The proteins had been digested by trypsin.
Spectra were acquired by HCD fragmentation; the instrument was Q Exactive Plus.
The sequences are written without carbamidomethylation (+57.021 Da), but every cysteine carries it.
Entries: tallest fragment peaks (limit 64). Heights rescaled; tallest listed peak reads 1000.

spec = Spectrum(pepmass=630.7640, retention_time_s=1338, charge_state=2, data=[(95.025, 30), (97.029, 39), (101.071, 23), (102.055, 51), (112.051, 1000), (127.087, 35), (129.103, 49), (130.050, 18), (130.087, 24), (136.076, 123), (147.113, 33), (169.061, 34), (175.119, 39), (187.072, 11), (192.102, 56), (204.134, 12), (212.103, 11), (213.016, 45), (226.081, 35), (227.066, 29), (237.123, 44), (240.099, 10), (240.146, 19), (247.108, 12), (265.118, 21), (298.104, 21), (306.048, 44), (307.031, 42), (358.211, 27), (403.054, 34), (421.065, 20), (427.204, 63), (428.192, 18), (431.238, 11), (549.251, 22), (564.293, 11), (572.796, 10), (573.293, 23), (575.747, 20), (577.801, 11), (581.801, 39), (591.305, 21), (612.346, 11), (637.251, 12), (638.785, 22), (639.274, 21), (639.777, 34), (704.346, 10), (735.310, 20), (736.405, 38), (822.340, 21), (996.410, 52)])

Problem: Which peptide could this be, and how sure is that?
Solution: YTSSSADSEEGK, 99%

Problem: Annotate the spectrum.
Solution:
102.055  Imm-E
129.103  y1-H2O+
130.087  y1-NH3+
136.076  Imm-Y
147.113  y1+
204.134  y2+
237.123  a2+
247.108  b2-H2O+
265.118  b2+
549.251  y5+
735.310  y7+
822.340  y8+
996.410  y10+

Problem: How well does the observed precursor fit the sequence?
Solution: Against the calculated m/z of 630.7650, the error is -1.5 ppm.

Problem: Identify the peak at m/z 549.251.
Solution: For m/z 549.251, the assignment is y5+: the last 5 residues (SEEGK), charge 1+.